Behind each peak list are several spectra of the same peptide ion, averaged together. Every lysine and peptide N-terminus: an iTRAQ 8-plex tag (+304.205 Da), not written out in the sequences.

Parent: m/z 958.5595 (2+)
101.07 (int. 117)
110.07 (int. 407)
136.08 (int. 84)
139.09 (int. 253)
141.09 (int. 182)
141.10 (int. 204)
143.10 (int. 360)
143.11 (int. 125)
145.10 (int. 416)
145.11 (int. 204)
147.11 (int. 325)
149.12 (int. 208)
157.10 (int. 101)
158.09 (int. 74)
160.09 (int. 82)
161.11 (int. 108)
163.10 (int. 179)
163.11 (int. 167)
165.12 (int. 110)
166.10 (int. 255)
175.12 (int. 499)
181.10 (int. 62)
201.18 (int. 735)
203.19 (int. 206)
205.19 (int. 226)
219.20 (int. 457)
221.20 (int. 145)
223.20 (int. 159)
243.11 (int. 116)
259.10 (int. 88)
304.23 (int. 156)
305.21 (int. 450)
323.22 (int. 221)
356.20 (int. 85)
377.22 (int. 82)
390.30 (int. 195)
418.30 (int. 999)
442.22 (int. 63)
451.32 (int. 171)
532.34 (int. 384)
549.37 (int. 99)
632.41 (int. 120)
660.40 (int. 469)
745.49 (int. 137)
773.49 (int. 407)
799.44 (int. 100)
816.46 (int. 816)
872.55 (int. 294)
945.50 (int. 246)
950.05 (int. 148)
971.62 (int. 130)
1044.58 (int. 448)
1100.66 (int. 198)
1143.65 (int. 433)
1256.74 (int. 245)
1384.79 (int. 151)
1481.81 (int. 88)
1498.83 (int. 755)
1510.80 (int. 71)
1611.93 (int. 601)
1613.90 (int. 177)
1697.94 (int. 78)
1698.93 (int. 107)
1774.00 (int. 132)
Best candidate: INQLVVEPTLQTTR [firm, 99%]
Modifications: only the fixed ones | Chemical formula: C77[13C]7H146N23[15N]O26 | Intensity explained: 51% | Residues whose order the peaks leave open: P8-Q11
What each peak is: y1 +R = 175.12, y3 +TT = 377.22, y7 = 816.46, y8 +E = 945.50, y9 +V = 1044.58, y10 +V = 1143.65, y11 +L = 1256.74, y12 +Q = 1384.79, y13 +N = 1498.83, b1 +I = 418.30, b2 +N = 532.34, b3 +Q = 660.40, b4 +L = 773.49, b5 +V = 872.55, b6 +V = 971.62, b7 +E = 1100.66, y1-NH3 = 158.09, y7-NH3 = 799.44, y13-NH3 = 1481.81, a1 = 390.30, a3 = 632.41, a4 = 745.49, parent-NH3++ = 950.05, int(NQ) = 243.11, int(NQL) = 356.20, Q immonium = 101.07, tag ion = 305.21

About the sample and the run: Species: Escherichia coli. The fragments were produced by HCD.